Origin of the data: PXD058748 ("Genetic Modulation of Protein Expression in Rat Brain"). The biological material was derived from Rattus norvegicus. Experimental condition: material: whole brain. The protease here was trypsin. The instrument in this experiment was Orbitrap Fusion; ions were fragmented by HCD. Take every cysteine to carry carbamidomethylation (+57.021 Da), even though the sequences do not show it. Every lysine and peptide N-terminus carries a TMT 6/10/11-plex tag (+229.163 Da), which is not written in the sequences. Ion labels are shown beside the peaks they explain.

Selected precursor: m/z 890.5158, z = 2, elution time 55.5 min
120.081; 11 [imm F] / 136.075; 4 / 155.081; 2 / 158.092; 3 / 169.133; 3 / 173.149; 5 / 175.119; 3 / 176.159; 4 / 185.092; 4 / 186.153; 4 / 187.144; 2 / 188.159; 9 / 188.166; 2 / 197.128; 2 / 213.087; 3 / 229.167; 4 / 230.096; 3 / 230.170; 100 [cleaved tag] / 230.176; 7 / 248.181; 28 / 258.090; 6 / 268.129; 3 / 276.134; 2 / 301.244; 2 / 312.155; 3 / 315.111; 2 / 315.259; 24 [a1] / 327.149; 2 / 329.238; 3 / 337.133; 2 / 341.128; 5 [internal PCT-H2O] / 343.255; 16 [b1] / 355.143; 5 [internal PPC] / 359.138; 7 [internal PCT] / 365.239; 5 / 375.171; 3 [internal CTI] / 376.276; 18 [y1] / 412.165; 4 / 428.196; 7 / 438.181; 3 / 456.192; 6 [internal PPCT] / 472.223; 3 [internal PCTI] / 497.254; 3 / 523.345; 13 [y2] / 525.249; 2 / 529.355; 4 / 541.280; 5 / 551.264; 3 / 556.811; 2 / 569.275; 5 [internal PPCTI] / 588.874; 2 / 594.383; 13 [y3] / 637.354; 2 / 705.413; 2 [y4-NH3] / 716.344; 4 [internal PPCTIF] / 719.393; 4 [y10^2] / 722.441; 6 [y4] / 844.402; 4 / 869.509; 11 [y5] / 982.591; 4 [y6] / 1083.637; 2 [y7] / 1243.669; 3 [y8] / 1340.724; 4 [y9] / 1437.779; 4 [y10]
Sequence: LPPCTIFQAFK
Est. probability: 0.99
Modifications: only the fixed ones; Molecular formula: C79[13C]8H136N16[15N]2O19S; Calculated monoisotopic mass: 1779.0159 Da; Precursor mass error: +0.6 ppm; Matched intensity: 62%; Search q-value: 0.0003; Order taken from the database: none